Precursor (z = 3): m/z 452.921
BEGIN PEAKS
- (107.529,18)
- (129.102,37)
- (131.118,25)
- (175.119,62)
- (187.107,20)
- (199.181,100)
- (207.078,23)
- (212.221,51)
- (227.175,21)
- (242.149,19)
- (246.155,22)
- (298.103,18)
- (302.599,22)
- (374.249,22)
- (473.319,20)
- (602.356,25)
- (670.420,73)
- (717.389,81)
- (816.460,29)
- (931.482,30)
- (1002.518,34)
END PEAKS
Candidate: ILQADVDEVKAR (prob. 99%)
Modifications: none
Calculated monoisotopic mass: 1355.7409 Da
Share of listed intensity explained: 62%
Backbone bonds with an ion: 10 of 11
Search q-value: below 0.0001
Source protein: DNA primase (dnaG, A0ACD4BBE6)
Position in protein: 4-15
Observed mass: 1355.741 Da
Peak annotations: 199.181 a2, 717.389 y6, 175.119 y1, 1002.518 y9, 931.482 y8, 816.460 y7, 602.356 y5, 246.155 y2, 374.249 y3, 227.175 b2, 473.319 y4, 242.149 internal LQ

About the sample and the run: Species sampled: Microbacterium sp. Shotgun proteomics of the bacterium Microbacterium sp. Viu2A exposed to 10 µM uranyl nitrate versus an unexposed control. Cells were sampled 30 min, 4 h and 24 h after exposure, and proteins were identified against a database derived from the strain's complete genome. Conditions of this sample: strain: Viu2A. Digestion of the proteins employed trypsin. Spectra from Q Exactive HF.